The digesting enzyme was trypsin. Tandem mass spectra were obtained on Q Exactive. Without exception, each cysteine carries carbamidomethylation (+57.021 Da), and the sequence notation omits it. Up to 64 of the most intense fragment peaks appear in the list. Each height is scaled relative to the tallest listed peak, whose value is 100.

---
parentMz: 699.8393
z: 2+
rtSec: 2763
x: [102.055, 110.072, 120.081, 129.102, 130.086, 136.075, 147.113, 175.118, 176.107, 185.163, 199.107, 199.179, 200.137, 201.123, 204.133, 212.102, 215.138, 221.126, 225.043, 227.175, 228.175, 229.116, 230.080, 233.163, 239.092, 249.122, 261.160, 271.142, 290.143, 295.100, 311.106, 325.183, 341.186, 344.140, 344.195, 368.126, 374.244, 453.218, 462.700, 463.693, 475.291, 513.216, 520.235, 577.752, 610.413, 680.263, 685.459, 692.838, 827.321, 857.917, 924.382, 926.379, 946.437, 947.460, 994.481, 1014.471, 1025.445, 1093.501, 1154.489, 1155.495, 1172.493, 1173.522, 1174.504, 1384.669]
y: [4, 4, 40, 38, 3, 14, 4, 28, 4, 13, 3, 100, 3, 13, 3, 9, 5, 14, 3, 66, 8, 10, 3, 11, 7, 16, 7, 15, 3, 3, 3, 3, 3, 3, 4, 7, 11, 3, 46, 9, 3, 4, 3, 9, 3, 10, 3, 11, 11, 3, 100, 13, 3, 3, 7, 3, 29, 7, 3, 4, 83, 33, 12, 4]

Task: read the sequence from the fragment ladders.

The precursor has m/z 699.8393 and charge 2+, which gives a neutral mass of 1397.664 Da.

y ions, from the C-terminus, starting at water plus a proton (19.018):
y1 175.118: +156.100 = R
y2 290.143: +115.025 = D
y4 520.235: +230.092 = a gap, perhaps E + T, or M + V
y5 680.263: +160.028 = C(+57.02)
y6 827.321: +147.058 = F
y7 924.382: +97.061 = P
y8 1025.445: +101.063 = T
Subtract the last y ion from the whole peptide (MH+): 373.23 = a gap, not read here

Stepping through the b ions from the N-terminus, beginning from a proton (1.007):
b2 227.175: +226.168 = perhaps L/I + L/I
b3 374.244: +147.069 = F
b4 475.291: +101.047 = T

Combined: <gap 226.168>FTPFC<gap 230.092>DR. These steps give only the mass of each gap.

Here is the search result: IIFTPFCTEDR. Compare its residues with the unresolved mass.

226.168 Da is II, whose residues add up to 226.168.
230.092 Da is TE, whose residues add up to 230.090.
Total: 1397.665 Da calculated, 1397.664 Da from the precursor.

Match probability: 99%
Peak annotations: 199.18 is a2; 924.38 is y7; 1172.49 is y9; 227.18 is b2; 462.70 is y7^2; 120.08 is imm. F; 1025.45 is y8; 175.12 is y1; 249.12 is int FT; 221.13 is int FT-28; 374.24 is b3; 233.16 is int IF-28; 827.32 is y6; 680.26 is y5; 577.75 is y9-18^2; 261.16 is int IF; 102.06 is imm. E; 1155.50 is y9-17; 513.22 is y8^2; 475.29 is b4; 290.14 is y2; 520.24 is y4; 199.11 is int TP; 1154.49 is y9-18